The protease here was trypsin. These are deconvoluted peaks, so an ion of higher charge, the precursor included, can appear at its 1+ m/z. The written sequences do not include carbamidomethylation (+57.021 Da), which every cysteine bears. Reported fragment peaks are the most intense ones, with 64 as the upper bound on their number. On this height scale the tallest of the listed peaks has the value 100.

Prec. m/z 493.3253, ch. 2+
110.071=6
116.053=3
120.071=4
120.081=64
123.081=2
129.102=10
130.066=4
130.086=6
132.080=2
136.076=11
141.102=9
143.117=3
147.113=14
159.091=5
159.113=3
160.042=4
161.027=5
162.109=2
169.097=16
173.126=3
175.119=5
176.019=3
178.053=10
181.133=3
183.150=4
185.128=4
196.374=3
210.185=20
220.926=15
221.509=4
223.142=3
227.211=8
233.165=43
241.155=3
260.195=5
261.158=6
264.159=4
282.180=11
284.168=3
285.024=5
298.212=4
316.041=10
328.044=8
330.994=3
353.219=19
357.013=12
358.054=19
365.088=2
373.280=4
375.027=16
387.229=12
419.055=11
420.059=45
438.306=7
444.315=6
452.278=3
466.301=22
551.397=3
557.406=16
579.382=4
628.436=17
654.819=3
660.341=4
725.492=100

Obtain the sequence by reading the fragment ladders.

A precursor at m/z 493.3253 with charge 2+ means a neutral mass of 984.636 Da.

y-ion ladder, read starting at the C-terminus, from H2O plus a proton (19.018):
y1 147.113: +128.095 = K
y2 260.195: +113.082 = L/I
y3 373.280: +113.085 = L/I
y4 444.315: +71.035 = A
y5 557.406: +113.091 = L/I
y6 628.436: +71.030 = A
y7 725.492: +97.056 = P
What is left from the last y ion to MH+: 260.15 = possibly F + L/I

From these steps alone: <260.15>PALALLK. L = Leu or Ile.

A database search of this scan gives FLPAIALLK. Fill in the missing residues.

FL weighs 260.152, for the gap of 260.15.
Peptide mass: 984.637 Da (calculated).

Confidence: confident
Assigned peaks: 120.08 [Imm-F]; 129.10 [y1-H2O]; 130.09 [y1-NH3]; 141.10 [PA-CO internal]; 147.11 [y1]; 169.10 [PA internal]; 185.13 [AI internal]; 233.17 [a2]; 260.20 [y2]; 261.16 [b2]; 282.18 [LPA internal]; 298.21 [IAL internal]; 353.22 [PAIA internal]; 373.28 [y3]; 444.32 [y4]; 466.30 [PAIAL internal]; 557.41 [y5]; 579.38 [PAIALL internal]; 628.44 [y6]; 725.49 [y7]